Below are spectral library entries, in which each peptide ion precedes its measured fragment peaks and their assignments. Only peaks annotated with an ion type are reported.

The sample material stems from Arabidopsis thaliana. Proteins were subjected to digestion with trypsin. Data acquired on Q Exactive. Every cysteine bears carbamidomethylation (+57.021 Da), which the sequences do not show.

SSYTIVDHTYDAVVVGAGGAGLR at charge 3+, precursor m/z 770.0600
* 473.2834	61 y5
* 530.3071	205 y6
* 534.2545	25 b5-H2O
* 584.3199	18 y7-NH3
* 601.3452	188 y7
* 641.7840	86 b11^2
* 658.3679	845 y8
* 668.2954	101 b12-H2O^2
* 677.3057	113 b12^2
* 726.8360	36 b13^2
* 757.4338	456 y9
* 856.5042	285 y10
* 903.4235	65 b8
* 1004.4667	48 b9
* 1149.5332	30 b10-H2O
* 1167.5331	46 b10
* 1282.5626	300 b11
* 1353.6029	999 b12
* 1452.6666	707 b13
* 1551.7356	229 b14
Est. probability: 99%